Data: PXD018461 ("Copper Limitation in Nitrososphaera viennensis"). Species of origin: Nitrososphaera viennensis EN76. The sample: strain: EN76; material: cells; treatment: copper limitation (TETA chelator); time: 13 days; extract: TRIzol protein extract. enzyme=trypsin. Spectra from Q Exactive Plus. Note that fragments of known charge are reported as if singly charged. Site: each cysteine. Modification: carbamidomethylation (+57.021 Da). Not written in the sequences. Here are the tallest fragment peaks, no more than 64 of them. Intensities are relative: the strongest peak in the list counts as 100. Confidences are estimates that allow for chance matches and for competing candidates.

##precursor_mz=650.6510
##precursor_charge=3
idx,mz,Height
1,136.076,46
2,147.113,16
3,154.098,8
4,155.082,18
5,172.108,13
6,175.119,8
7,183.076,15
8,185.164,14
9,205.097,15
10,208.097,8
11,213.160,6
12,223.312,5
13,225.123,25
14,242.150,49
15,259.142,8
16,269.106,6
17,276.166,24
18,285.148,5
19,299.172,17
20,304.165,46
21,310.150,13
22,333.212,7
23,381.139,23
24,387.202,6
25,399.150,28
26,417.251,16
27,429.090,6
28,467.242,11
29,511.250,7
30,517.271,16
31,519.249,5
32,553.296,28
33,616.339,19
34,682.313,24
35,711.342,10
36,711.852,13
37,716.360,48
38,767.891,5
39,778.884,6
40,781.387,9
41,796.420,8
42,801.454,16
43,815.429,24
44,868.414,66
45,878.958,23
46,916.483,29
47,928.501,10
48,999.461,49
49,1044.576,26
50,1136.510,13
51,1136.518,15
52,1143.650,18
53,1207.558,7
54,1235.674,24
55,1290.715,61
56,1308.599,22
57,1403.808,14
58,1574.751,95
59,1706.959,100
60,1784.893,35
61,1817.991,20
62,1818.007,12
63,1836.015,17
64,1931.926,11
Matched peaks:
175.12: y1
276.17: y2
519.25: y4
682.31: y5
781.39: y6
868.41: y7
999.46: y8
1136.52: y9
1207.56: y10
1308.60: y11
711.34: y12++
767.89: y13++
716.36: b13++
259.14: y2-NH3
387.20: y3-H2O
183.08: b2-NH3
399.15: b4-NH3
511.25: b5-H2O
796.42: b8-H2O
467.24: b9-H2O++
172.11: a2
310.15: int TAH
136.08: immonium Y
First choice: QADTLITAHMSVYNETR - 99%
Modified residues: none
Elemental formula: C82H132N24O29S
Theoretical neutral mass: 1948.9313 Da
Bonds covered: 12 of 16